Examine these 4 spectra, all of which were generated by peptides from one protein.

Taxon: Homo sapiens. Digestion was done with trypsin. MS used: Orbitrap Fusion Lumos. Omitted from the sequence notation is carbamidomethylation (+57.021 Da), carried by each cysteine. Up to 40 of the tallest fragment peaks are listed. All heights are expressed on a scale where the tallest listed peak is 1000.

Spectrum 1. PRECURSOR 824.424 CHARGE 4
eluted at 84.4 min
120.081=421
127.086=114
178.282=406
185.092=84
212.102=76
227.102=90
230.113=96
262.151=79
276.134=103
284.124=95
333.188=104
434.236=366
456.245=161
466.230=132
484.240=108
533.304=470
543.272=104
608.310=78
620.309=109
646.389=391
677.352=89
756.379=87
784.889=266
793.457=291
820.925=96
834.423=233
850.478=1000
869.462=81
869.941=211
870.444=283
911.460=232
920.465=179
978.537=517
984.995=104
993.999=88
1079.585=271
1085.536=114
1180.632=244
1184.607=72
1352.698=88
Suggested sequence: GPESLPVGHHDIITDVATFQTTQGFIVTASR
Reliability: firm
Alternatives: none close
Fragment assignments: {"120.08": "immonium F", "127.09": "a2", "212.10": "int QT-18", "227.10": "int PE", "230.11": "int QT", "262.15": "y2", "276.13": "int FQ", "284.12": "b3", "333.19": "y3", "434.24": "y4", "456.25": "a5", "466.23": "b5-18", "484.24": "b5", "533.30": "y5", "620.31": "b12^2+", "646.39": "y6", "784.89": "b15^2+", "793.46": "y7", "834.42": "b16^2+", "850.48": "y8", "869.94": "b17^2+", "870.44": "b17^2+ isotope", "911.46": "b18-18^2+", "920.47": "b18^2+", "978.54": "y9", "985.00": "b19-18^2+", "994.00": "b19^2+", "1079.59": "y10", "1180.63": "y11", "1352.70": "b13"}

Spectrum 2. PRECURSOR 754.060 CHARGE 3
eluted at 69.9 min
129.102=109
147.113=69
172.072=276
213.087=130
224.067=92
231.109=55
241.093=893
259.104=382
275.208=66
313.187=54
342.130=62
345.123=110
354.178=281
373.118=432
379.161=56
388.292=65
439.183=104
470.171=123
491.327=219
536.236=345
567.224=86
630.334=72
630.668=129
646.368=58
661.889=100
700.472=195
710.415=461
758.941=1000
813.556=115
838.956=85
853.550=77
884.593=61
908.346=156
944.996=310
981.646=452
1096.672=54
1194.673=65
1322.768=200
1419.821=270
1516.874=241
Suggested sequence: NGSLPDCPPPEDPAIAQLLKK
Reliability: firm
Alternatives: none close
Fragment assignments: {"129.10": "y1-18", "147.11": "y1", "172.07": "b2", "213.09": "int PD", "231.11": "a3", "241.09": "b3-18", "259.10": "b3", "275.21": "y2", "313.19": "int IAQ", "342.13": "int PED", "354.18": "b4-18", "373.12": "int PDC", "388.29": "y3", "439.18": "int PPED", "470.17": "int PDCP", "491.33": "y9^2+", "536.24": "int PPPED", "567.22": "int PDCPP", "661.89": "y12^2+", "700.47": "y6", "710.42": "y13^2+", "758.94": "y14^2+", "813.56": "y7", "838.96": "y15^2+", "884.59": "y8", "945.00": "y17^2+", "981.65": "y9", "1096.67": "y10", "1322.77": "y12", "1419.82": "y13", "1516.87": "y14"}

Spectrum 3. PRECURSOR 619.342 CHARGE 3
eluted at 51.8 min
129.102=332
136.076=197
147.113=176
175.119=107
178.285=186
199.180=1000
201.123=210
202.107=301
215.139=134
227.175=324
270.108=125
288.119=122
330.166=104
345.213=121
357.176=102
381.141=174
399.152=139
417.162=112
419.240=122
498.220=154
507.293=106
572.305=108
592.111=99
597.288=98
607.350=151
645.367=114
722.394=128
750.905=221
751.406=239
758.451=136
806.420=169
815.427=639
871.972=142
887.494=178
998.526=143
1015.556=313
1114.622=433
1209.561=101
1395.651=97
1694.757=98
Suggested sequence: IIEGTEVVQEIQNKQK
Reliability: firm
Alternatives: none close
Fragment assignments: {"129.10": "y1-18", "147.11": "y1", "199.18": "a2", "227.18": "b2", "270.11": "int EGT-18", "288.12": "int EGT", "330.17": "int TEV", "357.18": "int VQE", "417.16": "int EGTE", "607.35": "y10^2+", "645.37": "y5", "722.39": "y12^2+", "750.91": "y13^2+", "751.41": "y13^2+ isotope", "758.45": "y6", "806.42": "y14-18^2+", "815.43": "y14^2+", "871.97": "y15^2+", "887.49": "y7", "998.53": "y8-17", "1015.56": "y8", "1114.62": "y9"}

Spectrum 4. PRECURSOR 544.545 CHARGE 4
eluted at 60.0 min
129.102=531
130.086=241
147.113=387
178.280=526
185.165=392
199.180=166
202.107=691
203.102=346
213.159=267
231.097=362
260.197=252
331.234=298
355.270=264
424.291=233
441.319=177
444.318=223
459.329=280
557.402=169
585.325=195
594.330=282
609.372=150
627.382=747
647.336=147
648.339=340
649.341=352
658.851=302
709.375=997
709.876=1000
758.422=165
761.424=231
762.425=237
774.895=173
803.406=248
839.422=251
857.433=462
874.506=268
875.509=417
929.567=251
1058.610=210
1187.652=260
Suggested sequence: KLLSQGMTEEEEDKLLALK
Reliability: firm
Alternatives: none close
Fragment assignments: {"129.10": "y1-18", "130.09": "y1-17", "147.11": "y1", "203.10": "int TE-28", "231.10": "int TE", "260.20": "y2", "331.23": "y3", "355.27": "b3", "424.29": "b4-18", "444.32": "y4", "557.40": "y5", "585.33": "y10-18^2+", "594.33": "y10^2+", "609.37": "b6-18", "627.38": "b6", "658.85": "y11^2+", "709.38": "y12^2+", "709.88": "y12^2+ isotope", "758.42": "b7", "774.90": "y13^2+", "803.41": "y14^2+", "929.57": "y8", "1058.61": "y9", "1187.65": "y10"}

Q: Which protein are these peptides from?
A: Phosphoinositide 3-kinase regulatory subunit 4 (PIK3R4, Q99570).

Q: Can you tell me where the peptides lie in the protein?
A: NGSLPDCPPPEDPAIAQLLKK (753-773), KLLSQGMTEEEEDKLLALK (773-791), IIEGTEVVQEIQNKQK (1294-1309), GPESLPVGHHDIITDVATFQTTQGFIVTASR (1320-1350).

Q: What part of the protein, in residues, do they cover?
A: 6% of the sequence (86 out of 1358 residues).